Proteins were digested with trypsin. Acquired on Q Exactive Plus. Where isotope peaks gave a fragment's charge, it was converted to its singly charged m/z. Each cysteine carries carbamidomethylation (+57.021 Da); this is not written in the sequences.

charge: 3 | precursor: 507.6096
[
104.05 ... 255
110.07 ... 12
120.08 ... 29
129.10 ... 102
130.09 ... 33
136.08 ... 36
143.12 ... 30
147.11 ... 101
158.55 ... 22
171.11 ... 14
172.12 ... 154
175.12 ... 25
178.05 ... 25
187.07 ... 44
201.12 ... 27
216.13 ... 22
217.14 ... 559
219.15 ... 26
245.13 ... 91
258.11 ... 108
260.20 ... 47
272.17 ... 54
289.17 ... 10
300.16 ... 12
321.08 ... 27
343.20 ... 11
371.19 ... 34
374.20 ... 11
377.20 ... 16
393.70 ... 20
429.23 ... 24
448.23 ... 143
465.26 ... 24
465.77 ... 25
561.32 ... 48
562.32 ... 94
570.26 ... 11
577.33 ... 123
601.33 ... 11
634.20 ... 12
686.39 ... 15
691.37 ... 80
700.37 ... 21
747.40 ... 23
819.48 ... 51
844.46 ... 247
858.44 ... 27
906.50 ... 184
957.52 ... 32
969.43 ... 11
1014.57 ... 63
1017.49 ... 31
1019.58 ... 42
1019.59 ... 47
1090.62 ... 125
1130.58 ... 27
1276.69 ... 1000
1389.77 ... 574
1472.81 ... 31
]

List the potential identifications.
MLGEALSKNPGYIK, secure

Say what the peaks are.
104.05 -> immonium M, 129.10 -> y1-H2O+, 130.09 -> y1-NH3+, 136.08 -> immonium Y, 143.12 -> internal LG-CO, 147.11 -> y1+, 171.11 -> internal LG, 187.07 -> internal GE, 201.12 -> internal LS, 216.13 -> internal SK, 217.14 -> a2+, 245.13 -> b2+, 258.11 -> internal GEA, 260.20 -> y2+, 289.17 -> y5++, 300.16 -> internal LGE, 371.19 -> internal LGEA, 577.33 -> y5+, 601.33 -> y11-H2O++, 686.39 -> y13-H2O++, 691.37 -> y6+, 819.48 -> y7+, 906.50 -> y8+, 1019.59 -> y9+, 1090.62 -> y10+, 1276.69 -> y12+, 1389.77 -> y13+

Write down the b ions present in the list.
b2.

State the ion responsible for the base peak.
m/z 1276.69 is assigned as y12+, that is, the last 12 residues (GEALSKNPGYIK), charge 1+.